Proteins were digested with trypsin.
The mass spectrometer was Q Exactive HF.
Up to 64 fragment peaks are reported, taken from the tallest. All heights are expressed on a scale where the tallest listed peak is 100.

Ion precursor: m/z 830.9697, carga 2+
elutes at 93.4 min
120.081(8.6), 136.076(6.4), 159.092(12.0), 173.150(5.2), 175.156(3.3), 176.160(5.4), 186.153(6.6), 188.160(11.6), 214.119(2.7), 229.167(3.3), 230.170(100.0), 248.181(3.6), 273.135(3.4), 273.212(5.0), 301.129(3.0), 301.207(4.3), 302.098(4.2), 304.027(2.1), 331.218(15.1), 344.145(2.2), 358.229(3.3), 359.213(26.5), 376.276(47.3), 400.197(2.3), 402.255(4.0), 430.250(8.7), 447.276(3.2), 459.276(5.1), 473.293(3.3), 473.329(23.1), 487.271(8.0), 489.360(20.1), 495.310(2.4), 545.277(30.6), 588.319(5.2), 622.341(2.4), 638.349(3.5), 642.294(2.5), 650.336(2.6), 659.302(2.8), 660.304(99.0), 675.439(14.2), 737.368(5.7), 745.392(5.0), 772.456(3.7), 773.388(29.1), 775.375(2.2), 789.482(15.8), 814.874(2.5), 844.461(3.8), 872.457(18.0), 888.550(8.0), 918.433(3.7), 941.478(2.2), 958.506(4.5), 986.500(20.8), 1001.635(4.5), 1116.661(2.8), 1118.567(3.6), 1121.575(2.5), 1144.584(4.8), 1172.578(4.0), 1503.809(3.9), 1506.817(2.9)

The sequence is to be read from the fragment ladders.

Given a precursor m/z of 830.9697 and a charge of 2+, the neutral mass equals 1659.925 Da.

In the y series, reading runs from the C-terminus and begins at water plus a proton (19.018):
y1 376.276: +357.258 = K(+229.16)
y2 489.360: +113.084 = L/I
y3 675.439: +186.079 = W
y4 789.482: +114.043 = N
y5 888.550: +99.068 = V
y6 1001.635: +113.085 = L/I
y7 1116.661: +115.026 = D
From the final y ion to the full peptide (MH+): 544.27 = a gap that fits E + W, after taking off the terminal +229.16 (order open)

b series (read from the N-terminus; start 1.007, a proton):
b1 359.213: +358.206 = E with the terminal +229.16
b2 430.250: +71.037 = A
b3 545.277: +115.027 = D
b4 660.304: +115.027 = D
b5 773.388: +113.084 = L/I
b6 872.457: +99.069 = V
b7 986.500: +114.043 = N
b8 1172.578: +186.078 = W
Gap between the last b ion and the whole peptide (MH+, less water): 470.34 = a gap that fits K(+229.16) + L/I (order open)

The peptide assignment is [+229.1629]-EADDIVNWLK[+229.1629], for which the calculated mass is 1659.924 Da. Telling L from I takes more than these masses.

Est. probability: 99%
Assigned peaks: 159.092 = immonium W; 214.119 = int VN; 230.170 = tag ion; 273.135 = int NW-CO; 301.129 = int NW; 302.098 = int ADD; 331.218 = a1; 344.145 = int DDI; 359.213 = b1; 376.276 = y1; 400.197 = int VNW; 402.255 = a2; 430.250 = b2; 489.360 = y2; 545.277 = b3; 642.294 = b4-H2O; 660.304 = b4; 675.439 = y3; 745.392 = a5; 772.456 = y4-NH3; 773.388 = b5; 789.482 = y4; 844.461 = a6; 872.457 = b6; 888.550 = y5; 958.506 = a7; 986.500 = b7; 1001.635 = y6; 1116.661 = y7; 1144.584 = a8; 1172.578 = b8